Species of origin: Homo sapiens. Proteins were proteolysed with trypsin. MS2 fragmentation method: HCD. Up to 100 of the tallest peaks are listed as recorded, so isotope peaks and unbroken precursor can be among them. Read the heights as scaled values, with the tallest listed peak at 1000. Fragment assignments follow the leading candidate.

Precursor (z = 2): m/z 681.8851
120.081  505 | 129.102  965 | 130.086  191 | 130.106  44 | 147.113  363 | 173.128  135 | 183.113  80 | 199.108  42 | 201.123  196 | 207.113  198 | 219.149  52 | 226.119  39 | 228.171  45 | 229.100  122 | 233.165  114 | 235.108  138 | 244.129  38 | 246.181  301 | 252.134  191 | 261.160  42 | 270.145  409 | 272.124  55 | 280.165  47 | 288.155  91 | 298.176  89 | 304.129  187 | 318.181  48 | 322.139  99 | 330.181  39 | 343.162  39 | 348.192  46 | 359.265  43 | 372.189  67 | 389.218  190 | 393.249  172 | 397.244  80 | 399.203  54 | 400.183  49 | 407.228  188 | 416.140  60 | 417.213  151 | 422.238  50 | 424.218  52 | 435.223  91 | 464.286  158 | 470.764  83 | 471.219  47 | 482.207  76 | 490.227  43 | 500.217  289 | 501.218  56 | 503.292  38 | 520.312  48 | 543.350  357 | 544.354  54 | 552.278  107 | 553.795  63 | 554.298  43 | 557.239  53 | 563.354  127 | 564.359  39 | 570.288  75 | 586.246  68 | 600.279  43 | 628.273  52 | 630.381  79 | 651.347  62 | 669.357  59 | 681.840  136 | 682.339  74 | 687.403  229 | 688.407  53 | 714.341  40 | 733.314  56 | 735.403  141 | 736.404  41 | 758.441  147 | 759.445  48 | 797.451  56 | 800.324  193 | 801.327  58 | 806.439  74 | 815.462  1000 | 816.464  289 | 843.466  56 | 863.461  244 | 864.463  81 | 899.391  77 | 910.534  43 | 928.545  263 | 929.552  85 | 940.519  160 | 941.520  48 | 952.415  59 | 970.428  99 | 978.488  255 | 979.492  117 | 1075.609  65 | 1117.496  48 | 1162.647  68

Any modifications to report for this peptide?
No modification to report.

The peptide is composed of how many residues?
Residue count: 14.

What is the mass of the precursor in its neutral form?
Using (m/z − 1.00728) × 2, the mass is 1361.756 Da.

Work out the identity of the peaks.
147.113 (y1 +K), 246.181 (y2 +V), 359.265 (y3 +L), 543.350 (y5 +PS), 630.381 (y6 +S), 687.403 (y7 +G), 758.441 (y8 +A), 815.462 (y9 +G), 928.545 (y10 +I), 1075.609 (y11 +F), 1162.647 (y12 +S), 201.123 (b2 +LS), 288.155 (b3 +S), 435.223 (b4 +F), 129.102 (y1-H2O), 130.086 (y1-NH3), 228.171 (y2-H2O), 797.451 (y9-H2O), 910.534 (y10-H2O), 183.113 (b2-H2O), 270.145 (b3-H2O), 417.213 (b4-H2O), 173.128 (a2), 407.228 (a4), 207.113 (SF-CO internal), 233.165 (FI-CO internal), 235.108 (SF internal), 261.160 (FI internal), 272.124 (SPS internal), 280.165 (PSL-H2O internal), 298.176 (PSL internal), 304.129 (SSF-H2O internal), 318.181 (FIG internal), 322.139 (SSF internal), 330.181 (SFI-H2O internal), 348.192 (SFI internal), 389.218 (FIGA internal), 397.244 (PSLV internal), 120.081 (Imm-F), 130.106 (y1-H2O isotope), 544.354 (y5 isotope), 688.407 (y7 isotope), 759.445 (y8 isotope), 816.464 (y9 isotope), 929.552 (y10 isotope)

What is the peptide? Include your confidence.
1. LSSFIGAGSPSLVK (prob. 99%)

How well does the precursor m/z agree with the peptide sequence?
The deviation from the calculated m/z of 681.8850 is +0.1 ppm.

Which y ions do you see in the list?
y1, y2, y3, y5, y6, y7, y8, y9, y10, y11 and y12.

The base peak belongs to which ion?
The signal at m/z 815.462 is annotated y9: the last 9 residues (GAGSPSLVK), charge 1+.